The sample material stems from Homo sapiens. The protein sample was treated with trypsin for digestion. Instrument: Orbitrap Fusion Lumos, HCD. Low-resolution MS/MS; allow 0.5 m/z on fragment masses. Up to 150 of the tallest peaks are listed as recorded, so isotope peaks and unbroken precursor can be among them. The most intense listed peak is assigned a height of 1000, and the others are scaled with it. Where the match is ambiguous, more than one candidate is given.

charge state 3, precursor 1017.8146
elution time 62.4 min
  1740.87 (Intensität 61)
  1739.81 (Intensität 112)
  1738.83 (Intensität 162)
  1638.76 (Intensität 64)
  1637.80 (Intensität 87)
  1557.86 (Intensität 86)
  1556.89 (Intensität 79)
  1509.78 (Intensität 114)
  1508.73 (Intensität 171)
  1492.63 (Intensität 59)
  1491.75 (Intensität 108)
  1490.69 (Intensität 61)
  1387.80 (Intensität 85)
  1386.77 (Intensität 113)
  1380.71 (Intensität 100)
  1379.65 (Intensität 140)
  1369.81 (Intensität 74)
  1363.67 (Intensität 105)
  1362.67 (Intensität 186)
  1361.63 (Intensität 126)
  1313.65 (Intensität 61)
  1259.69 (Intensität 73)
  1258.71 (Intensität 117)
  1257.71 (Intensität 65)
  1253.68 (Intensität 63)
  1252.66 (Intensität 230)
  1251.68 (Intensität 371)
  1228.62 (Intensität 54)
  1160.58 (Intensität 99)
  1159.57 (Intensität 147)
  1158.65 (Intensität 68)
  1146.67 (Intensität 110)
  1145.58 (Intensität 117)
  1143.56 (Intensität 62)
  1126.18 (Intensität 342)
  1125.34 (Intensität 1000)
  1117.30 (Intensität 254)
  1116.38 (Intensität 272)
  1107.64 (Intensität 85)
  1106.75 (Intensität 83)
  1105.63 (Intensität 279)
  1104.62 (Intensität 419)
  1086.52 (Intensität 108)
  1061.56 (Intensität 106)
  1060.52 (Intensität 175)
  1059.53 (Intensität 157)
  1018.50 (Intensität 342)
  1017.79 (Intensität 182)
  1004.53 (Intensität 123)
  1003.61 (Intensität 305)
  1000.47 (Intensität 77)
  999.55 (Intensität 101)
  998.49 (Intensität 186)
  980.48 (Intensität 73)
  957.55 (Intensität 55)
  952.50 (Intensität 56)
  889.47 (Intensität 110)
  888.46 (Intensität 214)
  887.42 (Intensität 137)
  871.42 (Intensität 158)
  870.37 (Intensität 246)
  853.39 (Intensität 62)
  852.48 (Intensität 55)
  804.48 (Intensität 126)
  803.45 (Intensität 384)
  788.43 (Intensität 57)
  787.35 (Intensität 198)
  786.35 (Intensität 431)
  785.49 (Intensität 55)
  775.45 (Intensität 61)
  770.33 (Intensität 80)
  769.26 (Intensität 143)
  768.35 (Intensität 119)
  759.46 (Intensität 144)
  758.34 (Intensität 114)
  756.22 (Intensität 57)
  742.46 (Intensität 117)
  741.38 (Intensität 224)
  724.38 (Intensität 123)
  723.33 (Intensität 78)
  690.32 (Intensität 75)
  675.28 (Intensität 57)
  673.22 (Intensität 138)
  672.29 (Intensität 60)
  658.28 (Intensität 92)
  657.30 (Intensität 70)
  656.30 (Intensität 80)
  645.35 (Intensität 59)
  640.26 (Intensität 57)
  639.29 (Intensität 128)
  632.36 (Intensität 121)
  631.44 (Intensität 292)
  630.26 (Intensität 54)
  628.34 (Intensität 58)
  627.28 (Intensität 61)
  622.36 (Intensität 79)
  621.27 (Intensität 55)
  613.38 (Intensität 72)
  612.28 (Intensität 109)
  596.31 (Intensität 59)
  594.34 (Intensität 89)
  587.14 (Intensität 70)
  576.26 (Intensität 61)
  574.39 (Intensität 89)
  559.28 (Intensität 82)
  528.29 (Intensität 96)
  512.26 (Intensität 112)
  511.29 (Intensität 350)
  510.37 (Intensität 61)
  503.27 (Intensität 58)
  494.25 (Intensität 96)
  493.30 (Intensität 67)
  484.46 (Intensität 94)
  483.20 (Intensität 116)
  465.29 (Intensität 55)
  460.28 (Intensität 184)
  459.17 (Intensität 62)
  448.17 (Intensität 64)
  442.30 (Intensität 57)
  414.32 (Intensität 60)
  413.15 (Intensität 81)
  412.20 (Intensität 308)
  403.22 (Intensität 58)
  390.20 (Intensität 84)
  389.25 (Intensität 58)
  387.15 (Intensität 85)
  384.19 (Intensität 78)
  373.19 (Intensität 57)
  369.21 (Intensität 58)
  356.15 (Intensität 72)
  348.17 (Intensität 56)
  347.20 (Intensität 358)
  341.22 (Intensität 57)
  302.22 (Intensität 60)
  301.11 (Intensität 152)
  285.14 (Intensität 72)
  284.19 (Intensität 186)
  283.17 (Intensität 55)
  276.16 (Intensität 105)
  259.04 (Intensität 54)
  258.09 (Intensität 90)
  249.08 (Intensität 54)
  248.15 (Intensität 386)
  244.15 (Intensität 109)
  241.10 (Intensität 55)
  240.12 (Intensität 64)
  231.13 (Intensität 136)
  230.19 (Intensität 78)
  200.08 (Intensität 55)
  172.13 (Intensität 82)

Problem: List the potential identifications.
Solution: GNEFQNIPGEQVTEEQFTDEQGNIVTK (confidence 0.99)

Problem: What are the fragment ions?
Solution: 172.13 is b2; 230.19 is y2-H2O; 231.13 is y2-NH3 or y4++; 248.15 is y2; 283.17 is b3-H2O; 284.19 is b3-NH3; 301.11 is b3; 347.20 is y3; 442.30 is y4-H2O; 448.17 is b4; 460.28 is y4; 559.28 is b5-NH3; 574.39 is y5; 576.26 is b5; 631.44 is y6; 632.36 is y6 M+1; 672.29 is b6-H2O; 673.22 is b6-NH3; 690.32 is b6; 741.38 is y7-H2O; 742.46 is y7-H2O M+1; 759.46 is y7; 785.49 is b7-H2O; 786.35 is b7-NH3; 787.35 is b7-NH3 M+1; 803.45 is b7; 804.48 is b7 M+1; 870.37 is y15++ or y8-H2O; 888.46 is y8; 889.47 is y8 M+1; 957.55 is b9; 1003.61 is y9; 1004.53 is y9 M+1; 1086.52 is b10; 1104.62 is y10; 1105.63 is y10 M+1; 1125.34 is y20++; 1251.68 is y11; 1252.66 is y11 M+1; 1313.65 is b12; 1361.63 is y12-H2O; 1362.67 is y12-NH3; 1363.67 is y12-NH3 M+1; 1379.65 is y12; 1380.71 is y12 M+1; 1508.73 is y13; 1509.78 is y13 M+1; 1637.80 is y14; 1638.76 is y14 M+1; 1738.83 is y15; 1739.81 is y15 M+1

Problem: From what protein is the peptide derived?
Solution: Ankyrin-1 (ANK1, P16157), residues 1799 to 1825.

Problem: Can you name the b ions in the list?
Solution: b2, b3, b4, b5, b6, b7, b9, b10 and b12.